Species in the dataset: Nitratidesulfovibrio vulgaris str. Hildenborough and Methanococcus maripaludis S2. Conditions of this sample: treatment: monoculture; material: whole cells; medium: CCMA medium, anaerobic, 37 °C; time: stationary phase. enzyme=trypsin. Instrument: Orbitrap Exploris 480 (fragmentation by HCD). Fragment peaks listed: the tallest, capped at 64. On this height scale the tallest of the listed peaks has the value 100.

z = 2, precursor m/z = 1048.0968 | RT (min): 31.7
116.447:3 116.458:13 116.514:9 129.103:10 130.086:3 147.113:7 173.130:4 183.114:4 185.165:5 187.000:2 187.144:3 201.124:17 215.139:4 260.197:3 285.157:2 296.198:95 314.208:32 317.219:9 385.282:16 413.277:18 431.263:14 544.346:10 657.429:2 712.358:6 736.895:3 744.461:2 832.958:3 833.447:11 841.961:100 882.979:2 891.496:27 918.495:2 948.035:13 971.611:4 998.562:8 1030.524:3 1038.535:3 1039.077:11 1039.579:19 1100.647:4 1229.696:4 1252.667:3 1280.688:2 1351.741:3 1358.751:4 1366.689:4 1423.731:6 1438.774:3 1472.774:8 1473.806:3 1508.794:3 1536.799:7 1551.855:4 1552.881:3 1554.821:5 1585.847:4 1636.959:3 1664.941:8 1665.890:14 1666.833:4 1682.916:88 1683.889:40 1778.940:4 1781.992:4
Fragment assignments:
129.103 → y1-H2O
130.086 → y1-NH3
147.113 → y1
173.130 → a2
183.114 → b2-H2O
187.144 → int TI-CO
201.124 → b2
215.139 → int TI
260.197 → y2
285.157 → int ING
296.198 → b3-H2O
314.208 → b3
317.219 → y3
385.282 → a4
413.277 → b4
431.263 → y4
544.346 → y5
657.429 → y6
736.895 → y13^2
744.461 → y7
832.958 → b15^2
833.447 → y15-NH3^2
841.961 → y15^2
882.979 → y16-NH3^2
891.496 → y16^2
918.495 → b17^2
948.035 → y17^2
971.611 → y9
998.562 → y18^2
1039.077 → p-H2O^2
1039.579 → p-NH3^2
1100.647 → y10
1229.696 → y11
1280.688 → b11
1351.741 → b12
1358.751 → y12
1438.774 → b13
1472.774 → y13
1551.855 → b14
1585.847 → y14
1664.941 → b15
1665.890 → y15-NH3
1682.916 → y15
1781.992 → y16
Shortlist:
1. VTIVPINEEERASIINGLK 90%
2. VTIVPINEEERASILNGLK 5%
Modifications: none; Calculated monoisotopic mass: 2094.1685 Da; Precursor mass error: +5.0 ppm; Explained intensity: 83%; Bond coverage: 18 of 18; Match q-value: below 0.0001; From protein: DZANK-type domain-containing protein (MMP1261, Q6LXT6); Organism: Methanococcus maripaludis; Precursor neutral mass: 2094.179 Da